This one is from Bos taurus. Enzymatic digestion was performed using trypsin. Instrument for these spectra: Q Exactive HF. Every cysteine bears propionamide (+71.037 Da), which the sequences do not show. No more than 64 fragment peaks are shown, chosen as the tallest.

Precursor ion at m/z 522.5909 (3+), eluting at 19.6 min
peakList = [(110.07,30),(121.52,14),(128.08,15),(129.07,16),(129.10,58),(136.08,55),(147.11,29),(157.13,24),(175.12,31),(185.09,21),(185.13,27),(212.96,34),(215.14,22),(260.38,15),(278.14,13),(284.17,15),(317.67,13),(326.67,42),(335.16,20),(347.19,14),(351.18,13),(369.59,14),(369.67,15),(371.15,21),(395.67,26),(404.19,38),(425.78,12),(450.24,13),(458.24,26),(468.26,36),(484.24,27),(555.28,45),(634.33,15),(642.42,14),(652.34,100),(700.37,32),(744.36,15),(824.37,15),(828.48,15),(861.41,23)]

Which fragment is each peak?
y1 +K (147.11), y2 +H (284.17), y4 +PS (468.26), y6 +PS (652.34), y6++ (326.67), b2 +PS (185.09), b4 +AD (371.15), b5 +L (484.24), b6 +A (555.28), y1-H2O (129.10), y4-H2O (450.24), y6-H2O (634.33), y6-H2O++ (317.67), LA-CO internal (157.13), LA internal (185.13), imm(H) (110.07)

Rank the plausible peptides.
PSADLANSSAPSPSHK
ID confidence: 99%

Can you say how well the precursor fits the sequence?
The computed m/z is 522.5900; the error is therefore +1.7 ppm.

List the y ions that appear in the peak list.
y1, y2, y4 and y6.

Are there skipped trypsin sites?
There are none.

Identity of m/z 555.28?
At m/z 555.28 the ion is b6, which denotes the first 6 residues (PSADLA), charge 1+.